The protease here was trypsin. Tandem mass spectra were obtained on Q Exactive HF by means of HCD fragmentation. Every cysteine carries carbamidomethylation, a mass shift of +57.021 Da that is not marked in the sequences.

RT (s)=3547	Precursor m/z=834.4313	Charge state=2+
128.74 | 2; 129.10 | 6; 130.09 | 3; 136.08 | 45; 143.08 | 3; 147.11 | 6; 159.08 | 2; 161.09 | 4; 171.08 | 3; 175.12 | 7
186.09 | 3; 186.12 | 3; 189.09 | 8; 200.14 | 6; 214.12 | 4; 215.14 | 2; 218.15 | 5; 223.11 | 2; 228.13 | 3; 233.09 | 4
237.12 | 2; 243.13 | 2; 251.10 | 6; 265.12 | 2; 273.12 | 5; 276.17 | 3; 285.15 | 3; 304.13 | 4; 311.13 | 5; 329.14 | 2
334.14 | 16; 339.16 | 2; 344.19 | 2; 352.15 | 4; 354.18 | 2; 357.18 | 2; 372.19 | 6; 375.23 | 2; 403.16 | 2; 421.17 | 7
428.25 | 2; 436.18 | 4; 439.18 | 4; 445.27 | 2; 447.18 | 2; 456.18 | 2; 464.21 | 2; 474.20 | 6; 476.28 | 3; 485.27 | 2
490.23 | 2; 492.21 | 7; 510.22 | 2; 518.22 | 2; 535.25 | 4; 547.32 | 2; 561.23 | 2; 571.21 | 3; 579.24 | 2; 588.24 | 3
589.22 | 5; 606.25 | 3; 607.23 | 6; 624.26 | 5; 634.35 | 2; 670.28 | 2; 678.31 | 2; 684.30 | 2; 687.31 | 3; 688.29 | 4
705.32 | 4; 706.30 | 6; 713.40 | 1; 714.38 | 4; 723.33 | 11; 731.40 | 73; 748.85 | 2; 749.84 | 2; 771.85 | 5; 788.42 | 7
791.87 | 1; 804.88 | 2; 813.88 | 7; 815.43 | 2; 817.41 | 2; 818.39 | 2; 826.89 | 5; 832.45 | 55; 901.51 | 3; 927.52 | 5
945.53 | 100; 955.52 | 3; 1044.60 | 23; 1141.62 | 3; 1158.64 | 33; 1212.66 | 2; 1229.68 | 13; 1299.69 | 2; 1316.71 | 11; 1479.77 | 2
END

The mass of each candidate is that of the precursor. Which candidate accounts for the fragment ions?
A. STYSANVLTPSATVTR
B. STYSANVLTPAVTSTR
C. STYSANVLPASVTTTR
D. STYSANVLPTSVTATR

A fits best. A count of matched b and y ions gives 20 for A, 17 for B, 15 for C and 17 for D.

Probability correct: 99%
Fragment matches:
- y9, 945.53
- y7, 731.40
- y8, 832.45
- imm Y, 136.08
- y11, 1158.64
- y10, 1044.60
- b3-H2O, 334.14
- y12, 1229.68
- y13, 1316.71
- b7, 723.33
- b2, 189.09
- y1, 175.12
- b4-H2O, 421.17
- b5-H2O, 492.21
- internal-SANV, 372.19
- b6-NH3, 607.23
- internal-YS, 251.10
- b7-NH3, 706.30
- y9-H2O, 927.52
- internal-SAN, 273.12
- b6, 624.26
- b4, 439.18
- internal-NV, 214.12
- b3, 352.15
- internal-YSAN, 436.18
- b7-H2O, 705.32
- y7-NH3, 714.38
- a2, 161.09
- internal-YS-H2O, 233.09
- y2, 276.17
- b6-H2O, 606.25
- y4, 476.28
- b2-H2O, 171.08
- internal-ANV, 285.15
- internal-AN, 186.09
- internal-NV-CO, 186.12
- y11-NH3, 1141.62
- y6, 634.35
- internal-YS-CO, 223.11
- b5, 510.22
- y5, 547.32
- y13-NH3, 1299.69
- y8-NH3, 815.43
- internal-LT, 215.14
- y3, 375.23
- internal-TY, 265.12
- internal-SA, 159.08
- internal-NVLT, 428.25
- internal-TY-CO, 237.12
- y14, 1479.77
- y12-NH3, 1212.66
- internal-TPSA, 357.18
- y7-H2O, 713.40